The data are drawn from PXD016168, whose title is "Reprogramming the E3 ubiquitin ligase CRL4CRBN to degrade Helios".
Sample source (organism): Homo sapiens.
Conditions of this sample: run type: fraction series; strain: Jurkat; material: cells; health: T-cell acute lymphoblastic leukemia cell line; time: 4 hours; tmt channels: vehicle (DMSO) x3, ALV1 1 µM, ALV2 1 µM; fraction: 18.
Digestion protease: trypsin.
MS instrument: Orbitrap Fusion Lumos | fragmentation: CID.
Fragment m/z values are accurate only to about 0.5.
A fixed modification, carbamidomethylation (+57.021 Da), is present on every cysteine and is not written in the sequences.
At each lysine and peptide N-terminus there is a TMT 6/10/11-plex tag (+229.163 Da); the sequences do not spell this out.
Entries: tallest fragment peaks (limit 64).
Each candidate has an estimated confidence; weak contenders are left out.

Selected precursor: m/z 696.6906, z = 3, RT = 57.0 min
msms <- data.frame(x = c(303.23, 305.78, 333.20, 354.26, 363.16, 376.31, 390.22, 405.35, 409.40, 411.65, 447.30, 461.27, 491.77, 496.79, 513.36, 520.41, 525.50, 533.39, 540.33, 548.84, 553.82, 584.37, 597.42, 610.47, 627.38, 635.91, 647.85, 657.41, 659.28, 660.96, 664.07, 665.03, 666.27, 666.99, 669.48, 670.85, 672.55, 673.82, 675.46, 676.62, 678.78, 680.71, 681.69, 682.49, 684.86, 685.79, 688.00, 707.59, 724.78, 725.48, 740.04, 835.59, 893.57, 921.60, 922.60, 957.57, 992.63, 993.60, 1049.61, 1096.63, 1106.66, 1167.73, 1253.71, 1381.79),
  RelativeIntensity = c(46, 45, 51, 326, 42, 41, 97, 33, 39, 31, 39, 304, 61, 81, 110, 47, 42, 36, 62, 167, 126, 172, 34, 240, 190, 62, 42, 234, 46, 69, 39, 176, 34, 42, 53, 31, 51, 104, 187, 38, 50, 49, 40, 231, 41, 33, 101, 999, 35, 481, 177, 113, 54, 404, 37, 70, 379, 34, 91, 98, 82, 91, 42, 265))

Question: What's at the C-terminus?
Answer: Residue: arginine (R).

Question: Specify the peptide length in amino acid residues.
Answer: Number of residues: 17.

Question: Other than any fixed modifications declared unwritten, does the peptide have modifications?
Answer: Yes. Modification entry: oxidation on M2 and oxidation on M10.

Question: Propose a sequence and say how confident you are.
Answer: GM[+15.9949]YQPVAGGM[+15.9949]QPPPLQR
Probability: 99%

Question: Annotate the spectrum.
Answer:
303.23	y2
305.78	y5 2+
354.26	y6 2+
461.27	b6 2+
513.36	y4
520.41	y9 2+
525.50	b8 2+
548.84	y10 2+
553.82	b9 2+
584.37	y11 2+
597.42	b3
610.47	y5
627.38	b10 2+
682.49	y13 2+ or b11-H2O 2+
707.59	y6
725.48	b4
740.04	b12 2+
835.59	y7
921.60	b6
922.60	b6 13C
957.57	b16 2+
992.63	b7
993.60	b7 13C
1049.61	b8
1096.63	y10
1106.66	b9
1167.73	y11
1253.71	b10
1381.79	b11